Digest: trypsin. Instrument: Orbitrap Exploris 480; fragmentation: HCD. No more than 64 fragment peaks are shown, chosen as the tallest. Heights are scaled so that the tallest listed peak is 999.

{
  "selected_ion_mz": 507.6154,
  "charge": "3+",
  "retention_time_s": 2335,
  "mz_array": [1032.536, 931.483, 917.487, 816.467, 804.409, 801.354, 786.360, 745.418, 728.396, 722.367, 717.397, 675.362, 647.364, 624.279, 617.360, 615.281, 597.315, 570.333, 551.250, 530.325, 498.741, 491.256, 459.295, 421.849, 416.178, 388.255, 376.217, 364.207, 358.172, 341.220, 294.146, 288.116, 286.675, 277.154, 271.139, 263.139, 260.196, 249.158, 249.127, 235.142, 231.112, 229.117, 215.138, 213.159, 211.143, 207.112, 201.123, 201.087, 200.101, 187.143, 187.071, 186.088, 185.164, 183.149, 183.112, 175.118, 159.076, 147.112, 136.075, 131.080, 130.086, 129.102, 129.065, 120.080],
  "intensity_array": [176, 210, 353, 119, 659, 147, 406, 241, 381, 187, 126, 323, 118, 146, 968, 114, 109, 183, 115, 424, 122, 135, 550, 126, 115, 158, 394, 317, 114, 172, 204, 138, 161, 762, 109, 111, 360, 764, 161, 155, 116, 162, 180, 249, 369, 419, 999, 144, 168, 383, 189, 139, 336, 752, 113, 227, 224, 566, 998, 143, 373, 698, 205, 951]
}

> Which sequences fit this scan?
* LYVLTGEQSAAQLK - 99%

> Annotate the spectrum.
- y1+ +K, 147.112
- y2+ +L, 260.196
- y3+ +Q, 388.255
- y4+ +A, 459.295
- y5+ +A, 530.325
- y6+ +S, 617.360
- y7+ +Q, 745.418
- y9+ +GE, 931.483
- y10+ +T, 1032.536
- b2+ +LY, 277.154
- b3+ +V, 376.217
- y1-H2O+, 129.102
- y1-NH3+, 130.086
- y7-NH3+, 728.396
- y7-H2O++, 364.207
- a2+, 249.158
- internal-AAQ, 271.139
- internal-TGE, 288.116
- internal-QSAA, 358.172
- internal-TGEQ, 416.178
- imm(Y), 136.075

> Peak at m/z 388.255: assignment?
What appears at m/z 388.255 is y3+, namely the last 3 residues (QLK), charge 1+.